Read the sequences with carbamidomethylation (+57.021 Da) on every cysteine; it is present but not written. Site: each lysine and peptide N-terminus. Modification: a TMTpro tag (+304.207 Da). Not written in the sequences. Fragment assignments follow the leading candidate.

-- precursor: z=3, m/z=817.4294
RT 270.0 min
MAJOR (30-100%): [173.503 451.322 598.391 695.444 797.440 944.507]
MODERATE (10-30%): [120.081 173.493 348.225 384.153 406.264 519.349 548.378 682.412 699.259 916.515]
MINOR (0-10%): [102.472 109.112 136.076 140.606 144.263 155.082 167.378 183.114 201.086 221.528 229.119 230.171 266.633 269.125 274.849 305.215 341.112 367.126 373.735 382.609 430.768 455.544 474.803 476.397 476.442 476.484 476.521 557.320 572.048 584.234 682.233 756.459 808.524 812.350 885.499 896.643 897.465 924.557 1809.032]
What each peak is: 451.322 -> y1+; 598.391 -> y2+; 695.444 -> y3+; 348.225 -> y3++; 808.524 -> y4+; 406.264 -> b1+; 519.349 -> b2+; 682.412 -> b3+; 797.440 -> b4+; 944.507 -> b5+; 916.515 -> a5+; 155.082 -> int. PG; 201.086 -> int. AE; 229.119 -> int. DL; 269.125 -> int. PGN; 384.153 -> int. PGND; 584.234 -> int. PGNDAE; 120.081 -> imm F; 136.076 -> imm Y; 305.215 -> cleaved tag
Best match: TLYDFPGNDAEDLPFK
Est. probability: 0.99
Mods: only the fixed ones
Chemical formula: C101[13C]14H170N20[15N]4O34
Calculated mass: 2449.2662 Da
Precursor mass error: +0.1 ppm
Cleavages seen: 9 of 15
Protein: Crk-like protein (Crkl, P47941)
Taxon: Mus musculus

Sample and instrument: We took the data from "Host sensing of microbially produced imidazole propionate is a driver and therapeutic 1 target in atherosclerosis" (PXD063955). Biological source: Mus musculus. The study tests whether the microbial metabolite imidazole propionate (ImP) drives atherosclerosis through the imidazoline-1 receptor in myeloid cells. Mouse bone marrow-derived macrophages and embryonic fibroblasts were treated in vitro with or without ImP (10 µM), with or without the receptor antagonist AGN192403, for 3 h, then analysed by proteomics and phosphoproteomics. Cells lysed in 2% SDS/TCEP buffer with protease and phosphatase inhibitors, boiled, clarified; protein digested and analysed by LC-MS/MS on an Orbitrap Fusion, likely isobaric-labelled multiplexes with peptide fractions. The enzyme used for digestion was trypsin. The peptide ions were fragmented by HCD; the mass spectrometer was Orbitrap Fusion.